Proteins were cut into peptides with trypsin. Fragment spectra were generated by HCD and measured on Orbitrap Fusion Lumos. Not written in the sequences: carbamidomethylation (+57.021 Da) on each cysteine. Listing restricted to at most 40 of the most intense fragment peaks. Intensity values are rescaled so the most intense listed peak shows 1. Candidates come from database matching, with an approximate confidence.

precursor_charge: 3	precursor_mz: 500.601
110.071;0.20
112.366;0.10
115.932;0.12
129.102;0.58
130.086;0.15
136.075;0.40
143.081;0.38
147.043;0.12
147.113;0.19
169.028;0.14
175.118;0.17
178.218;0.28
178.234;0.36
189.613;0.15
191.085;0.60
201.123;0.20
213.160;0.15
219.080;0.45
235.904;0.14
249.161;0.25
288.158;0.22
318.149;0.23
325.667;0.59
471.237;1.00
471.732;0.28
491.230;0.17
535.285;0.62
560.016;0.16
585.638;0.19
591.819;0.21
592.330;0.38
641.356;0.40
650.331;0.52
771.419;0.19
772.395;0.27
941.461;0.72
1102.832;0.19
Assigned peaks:
175.12  y1
650.33  y5
325.67  y5 2+
941.46  y8
471.24  y8 2+
535.29  y9 2+
591.82  y10 2+
641.36  y11 2+
219.08  b2
318.15  b3
191.09  a2
213.16  int(VI)
110.07  imm H
136.08  imm Y
Plausible peptides:
* SMVIKPGHPQSYR [99%]
Modifications: none
Calculated mass: 1498.7715 Da
Matched intensity: 55%
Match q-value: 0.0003